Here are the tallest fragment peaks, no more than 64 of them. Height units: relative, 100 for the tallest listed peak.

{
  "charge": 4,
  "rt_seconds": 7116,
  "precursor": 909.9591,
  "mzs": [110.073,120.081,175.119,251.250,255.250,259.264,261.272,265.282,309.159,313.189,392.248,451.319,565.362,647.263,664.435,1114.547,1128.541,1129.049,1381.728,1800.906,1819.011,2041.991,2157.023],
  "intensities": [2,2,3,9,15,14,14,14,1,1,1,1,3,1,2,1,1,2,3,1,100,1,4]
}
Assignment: [TMTpro]-SASIDSNQEPFAHGAPENVPGTFEDAVNK[TMTpro] [toss-up, 60%]
Precursor neutral mass: 3635.807 Da
Fragment assignments: 451.32: y1 | 565.36: y2 | 664.44: y3 | 1381.73: y10 | 392.25: b1 | 2157.02: b18 | 1128.54: b19++ | 110.07: Imm-H | 120.08: Imm-F | 1129.05: b19++ 13C

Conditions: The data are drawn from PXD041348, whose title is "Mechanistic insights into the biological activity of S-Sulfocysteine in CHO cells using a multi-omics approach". The sample under study is from Cricetulus griseus. Experimental condition: run type: fraction series; strain: CHO-K1 GS; material: cells; extract: tryptic peptides, high pH reversed-phase fraction; fraction: fraction 2. The digesting enzyme was trypsin. Data were collected on timsTOF Pro.